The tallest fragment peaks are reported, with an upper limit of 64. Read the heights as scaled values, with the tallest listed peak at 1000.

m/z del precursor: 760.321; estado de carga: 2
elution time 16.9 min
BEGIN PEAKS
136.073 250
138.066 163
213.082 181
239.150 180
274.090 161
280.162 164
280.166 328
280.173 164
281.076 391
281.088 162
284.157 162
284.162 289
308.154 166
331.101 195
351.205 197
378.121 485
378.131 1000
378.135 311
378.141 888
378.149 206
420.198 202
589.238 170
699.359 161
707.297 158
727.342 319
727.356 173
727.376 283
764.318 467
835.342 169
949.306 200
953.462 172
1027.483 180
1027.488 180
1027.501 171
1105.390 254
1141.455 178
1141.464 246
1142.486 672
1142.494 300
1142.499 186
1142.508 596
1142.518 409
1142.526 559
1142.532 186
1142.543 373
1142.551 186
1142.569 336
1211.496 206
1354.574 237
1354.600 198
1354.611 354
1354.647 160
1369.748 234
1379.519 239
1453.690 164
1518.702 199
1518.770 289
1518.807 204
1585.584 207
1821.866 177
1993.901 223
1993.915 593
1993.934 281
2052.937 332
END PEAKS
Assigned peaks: 378.131 is y3, 281.076 is y2, 280.166 is a3, 1354.574 is b13, 1142.499 is b11, 1027.483 is b10, 1141.455 is y10, 727.356 is b8, 699.359 is a8
Sequences that fit:
#1 [Gln->pyro-Glu]-QPVAGPGHWNDPDM[Oxidation]: 90%
Modifications: cyclisation to pyroglutamate on the N-terminus and oxidation on M14
Chemical formula: C66H90N18O22S
Calculated mass: 1518.6198 Da
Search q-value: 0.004
Protein's organism: Homo sapiens
Measured neutral mass: 1518.627 Da

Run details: Species sampled: Homo sapiens. Sample details: run type: fraction series; strain: IHW09004; material: HLA-homozygous B lymphoblastoid cells; medium: RPMI with 15% fetal bovine serum and sodium pyruvate; extract: HLA-DQ-bound peptides (SPVL3 antibody affinity eluate); fraction: RP-HPLC fraction 21. A protease was not used on the sample before the peptides were measured. The mass spectrometer was TripleTOF 5600.